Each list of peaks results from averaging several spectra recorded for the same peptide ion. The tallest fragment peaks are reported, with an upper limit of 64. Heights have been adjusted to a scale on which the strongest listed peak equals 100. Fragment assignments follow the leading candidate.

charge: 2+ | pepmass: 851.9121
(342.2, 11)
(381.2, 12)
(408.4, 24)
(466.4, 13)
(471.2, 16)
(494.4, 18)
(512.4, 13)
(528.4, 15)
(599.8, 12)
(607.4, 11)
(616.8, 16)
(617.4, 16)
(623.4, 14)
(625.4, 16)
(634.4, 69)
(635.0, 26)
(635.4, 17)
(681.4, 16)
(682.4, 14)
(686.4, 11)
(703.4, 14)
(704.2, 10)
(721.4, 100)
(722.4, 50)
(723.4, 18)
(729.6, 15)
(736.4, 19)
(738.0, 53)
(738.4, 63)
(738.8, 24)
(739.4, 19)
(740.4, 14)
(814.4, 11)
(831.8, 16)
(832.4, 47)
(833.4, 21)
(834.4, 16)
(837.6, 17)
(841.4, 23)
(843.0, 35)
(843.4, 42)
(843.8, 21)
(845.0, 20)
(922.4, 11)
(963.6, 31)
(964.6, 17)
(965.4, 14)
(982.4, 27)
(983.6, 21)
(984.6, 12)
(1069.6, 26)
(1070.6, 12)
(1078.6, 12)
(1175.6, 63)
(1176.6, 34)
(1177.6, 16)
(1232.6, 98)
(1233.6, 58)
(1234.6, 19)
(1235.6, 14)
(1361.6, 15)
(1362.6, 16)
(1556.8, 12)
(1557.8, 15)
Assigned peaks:
y4: 408.4
y6: 634.4
y7: 721.4
y9: 963.6
y10: 1078.6
y11: 1175.6
y12: 1232.6
y12^2+: 616.8
y13: 1361.6
y13^2+: 681.4
y14^2+: 738.0
b3: 342.2
b4: 471.2
b5: 528.4
b6: 625.4
b7: 740.4
b9: 982.4
b10: 1069.6
b15: 1556.8
y7-H2O: 703.4
b6-H2O: 607.4
precursor-H2O^2+: 843.4
y7 isotope: 722.4
y9 isotope: 964.6
b9 isotope: 983.6
b10 isotope: 1070.6
y11 isotope: 1176.6
y12 isotope: 1233.6
y13 isotope: 1362.6
Ranked matches: {"VELEGPDIESPEGGFK": "very high"}
Mods: none
Theoretical neutral mass: 1701.8097 Da
Intensity explained: 58%
Stretches of unproven order: V1-E2, I8-E9, P11-E12, G13-F15

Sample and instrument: The biological source of the sample is Danio rerio. Peptide fragmentation: CID. Fragment masses are of low resolution, good to about 0.5 m/z.